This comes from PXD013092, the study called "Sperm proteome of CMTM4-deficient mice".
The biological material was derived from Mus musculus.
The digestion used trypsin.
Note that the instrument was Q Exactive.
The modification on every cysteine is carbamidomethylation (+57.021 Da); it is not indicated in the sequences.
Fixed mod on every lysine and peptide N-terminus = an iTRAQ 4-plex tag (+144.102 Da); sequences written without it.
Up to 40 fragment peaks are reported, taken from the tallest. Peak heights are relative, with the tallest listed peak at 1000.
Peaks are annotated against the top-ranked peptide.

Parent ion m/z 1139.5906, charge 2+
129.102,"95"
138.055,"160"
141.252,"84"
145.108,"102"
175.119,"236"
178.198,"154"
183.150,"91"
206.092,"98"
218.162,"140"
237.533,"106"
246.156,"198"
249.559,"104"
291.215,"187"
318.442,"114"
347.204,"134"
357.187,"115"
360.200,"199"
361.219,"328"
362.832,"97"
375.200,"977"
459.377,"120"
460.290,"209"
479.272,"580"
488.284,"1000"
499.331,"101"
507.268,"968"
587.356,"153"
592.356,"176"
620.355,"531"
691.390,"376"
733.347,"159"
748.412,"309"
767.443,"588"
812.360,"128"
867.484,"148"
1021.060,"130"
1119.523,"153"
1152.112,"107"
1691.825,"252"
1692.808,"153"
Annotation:
175.119: y1 +R
361.219: y3 +SV
733.347: y6 +EQD
1119.523: y10
1691.825: y15
246.156: b1 +T
375.200: b2 +E
488.284: b3 +I
587.356: b4 +V
357.187: b2-H2O
218.162: a1
347.204: a2
460.290: a3
145.108: cleaved tag
Peptide: TEIVPLFTNLASDEQDSVR
Conf.: 90%
Alternative assignments: none found
PTMs: only the fixed ones | Molecular formula: C96[13C]3H160N25[15N]O35 | Bond coverage: 8 of 18 | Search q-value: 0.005 | Source protein: Serine/threonine-protein phosphatase 2A 65 kDa regulatory subunit A beta isoform (Ppp2r1b, Q7TNP2) | Position in protein: 215-233 | Organism: Mus musculus | Residues whose order the peaks leave open: P5-N9, L10-D13, E14-D16, S17-V18